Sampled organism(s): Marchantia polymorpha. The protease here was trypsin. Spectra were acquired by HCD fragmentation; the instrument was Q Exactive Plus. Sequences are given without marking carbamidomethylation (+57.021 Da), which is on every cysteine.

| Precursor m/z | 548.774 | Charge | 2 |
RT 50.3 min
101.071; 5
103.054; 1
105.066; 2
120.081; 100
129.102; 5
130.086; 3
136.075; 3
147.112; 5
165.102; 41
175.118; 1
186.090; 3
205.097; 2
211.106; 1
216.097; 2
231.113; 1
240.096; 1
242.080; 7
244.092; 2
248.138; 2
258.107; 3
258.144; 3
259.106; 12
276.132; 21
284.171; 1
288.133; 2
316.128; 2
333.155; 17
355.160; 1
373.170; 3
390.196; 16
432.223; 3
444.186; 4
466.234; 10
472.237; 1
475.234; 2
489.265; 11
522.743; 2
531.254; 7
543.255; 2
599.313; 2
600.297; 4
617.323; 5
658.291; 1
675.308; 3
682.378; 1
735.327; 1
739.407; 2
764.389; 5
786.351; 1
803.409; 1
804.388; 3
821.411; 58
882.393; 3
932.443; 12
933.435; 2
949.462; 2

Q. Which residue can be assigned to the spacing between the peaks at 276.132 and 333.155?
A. The peaks are 57.023 apart, matching glycine (G) with residue mass 57.021.

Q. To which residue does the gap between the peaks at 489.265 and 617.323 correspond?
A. The distance between the peaks is 128.058, which fits the residue mass of glutamine (Q), 128.059.

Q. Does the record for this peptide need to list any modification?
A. No, nothing to report.

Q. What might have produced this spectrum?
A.
  FQGFQVNEK	99%

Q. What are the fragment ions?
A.
* 147.112 = y1
* 390.196 = y3
* 489.265 = y4
* 617.323 = y5
* 764.389 = y6
* 821.411 = y7
* 949.462 = y8
* 475.234 = y8++
* 276.132 = b2
* 333.155 = b3
* 129.102 = y1-H2O
* 130.086 = y1-NH3
* 258.144 = y2-H2O
* 373.170 = y3-NH3
* 472.237 = y4-NH3
* 599.313 = y5-H2O
* 600.297 = y5-NH3
* 804.388 = y7-NH3
* 466.234 = y8-H2O++
* 259.106 = b2-NH3
* 316.128 = b3-NH3
* 248.138 = a2
* 205.097 = internal GF
* 216.097 = internal NE-CO
* 244.092 = internal NE
* 432.223 = internal GFQV
* 101.071 = Imm-Q
* 120.081 = Imm-F

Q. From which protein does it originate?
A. ornithine carbamoyltransferase (AXG93_2852s1150, A0A176WMB9), residues 328 to 336.

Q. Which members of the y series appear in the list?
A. y1, y3, y4, y5, y6, y7 and y8.